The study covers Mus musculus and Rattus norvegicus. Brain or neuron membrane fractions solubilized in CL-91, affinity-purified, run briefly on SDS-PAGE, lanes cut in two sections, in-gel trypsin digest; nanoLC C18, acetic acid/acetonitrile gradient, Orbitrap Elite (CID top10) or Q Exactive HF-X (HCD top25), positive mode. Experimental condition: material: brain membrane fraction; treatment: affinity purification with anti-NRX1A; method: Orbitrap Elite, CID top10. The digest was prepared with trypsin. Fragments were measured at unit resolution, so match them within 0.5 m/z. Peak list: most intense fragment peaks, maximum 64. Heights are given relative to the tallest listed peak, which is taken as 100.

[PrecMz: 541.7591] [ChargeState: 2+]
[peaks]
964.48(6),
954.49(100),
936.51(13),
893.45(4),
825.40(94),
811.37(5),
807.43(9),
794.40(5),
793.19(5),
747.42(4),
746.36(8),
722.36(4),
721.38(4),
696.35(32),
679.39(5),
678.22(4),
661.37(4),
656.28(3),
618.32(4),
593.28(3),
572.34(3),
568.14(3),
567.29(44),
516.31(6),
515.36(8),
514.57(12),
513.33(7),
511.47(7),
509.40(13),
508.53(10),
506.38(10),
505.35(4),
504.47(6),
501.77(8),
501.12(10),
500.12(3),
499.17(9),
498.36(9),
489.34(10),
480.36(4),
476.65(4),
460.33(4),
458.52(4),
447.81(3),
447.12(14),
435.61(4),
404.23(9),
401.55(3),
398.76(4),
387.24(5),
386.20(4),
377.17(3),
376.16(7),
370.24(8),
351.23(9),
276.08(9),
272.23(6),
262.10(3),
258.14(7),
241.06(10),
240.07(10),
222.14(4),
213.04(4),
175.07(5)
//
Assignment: KEEEYQTR
Conf.: 0.99
Other possibilities: -
Modified residues: none
Elemental formula: C45H71N13O18
Monoisotopic mass: 1081.5040 Da
Error: -0.3 ppm
Matched intensity: 57%
Bond coverage: 7 of 7
Peaks accounted for: 175.07 [y1]; 276.08 [y2]; 404.23 [y3]; 567.29 [y4]; 696.35 [y5]; 825.40 [y6]; 954.49 [y7]; 386.20 [y3-H2O]; 936.51 [y7-H2O]; 240.07 [b2-H2O]; 241.06 [b2-NH3]; 370.24 [b3-NH3]; 499.17 [b4-NH3]; 661.37 [b5-H2O]; 807.43 [b6 or y6-H2O]; 500.12 [b4-NH3 M+1]; 568.14 [y4 M+1]